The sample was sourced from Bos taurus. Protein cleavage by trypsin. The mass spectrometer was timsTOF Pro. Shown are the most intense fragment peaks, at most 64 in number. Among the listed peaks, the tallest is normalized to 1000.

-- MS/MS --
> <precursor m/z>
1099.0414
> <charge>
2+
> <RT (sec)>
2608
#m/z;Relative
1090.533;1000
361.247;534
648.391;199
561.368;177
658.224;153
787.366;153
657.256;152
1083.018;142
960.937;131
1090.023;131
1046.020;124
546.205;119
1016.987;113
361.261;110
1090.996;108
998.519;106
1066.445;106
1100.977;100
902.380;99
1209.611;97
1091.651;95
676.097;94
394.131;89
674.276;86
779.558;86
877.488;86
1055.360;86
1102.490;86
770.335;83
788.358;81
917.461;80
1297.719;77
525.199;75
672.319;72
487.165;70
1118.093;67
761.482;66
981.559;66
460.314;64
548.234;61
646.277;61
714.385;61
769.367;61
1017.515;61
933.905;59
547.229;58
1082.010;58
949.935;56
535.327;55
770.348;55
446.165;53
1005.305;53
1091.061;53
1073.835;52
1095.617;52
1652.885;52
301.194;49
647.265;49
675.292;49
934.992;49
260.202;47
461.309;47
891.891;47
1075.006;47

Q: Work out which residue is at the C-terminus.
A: K, that is, lysine.

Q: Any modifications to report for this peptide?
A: No reportable modification.

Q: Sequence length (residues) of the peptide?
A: Number of residues: 20.

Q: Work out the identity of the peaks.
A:
y2: 260.202
y3: 361.247
y4: 460.314
y5: 561.368
y6: 648.391
y7: 761.482
y9: 981.559
y10: 1095.617
y18++: 998.519
b5: 546.205
b6: 674.276
b7: 787.366
b10: 1102.490
b6-NH3: 657.256
b7-H2O: 769.367
b7-NH3: 770.335
p-H2O++: 1090.023
p-NH3++: 1090.533

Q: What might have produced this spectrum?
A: SNENTQLNSNNGYLSTVTIK
Confidence: confident

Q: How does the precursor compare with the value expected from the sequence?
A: m/z (calc) = 1099.0402; error = +1.1 ppm.

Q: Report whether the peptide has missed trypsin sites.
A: None were missed.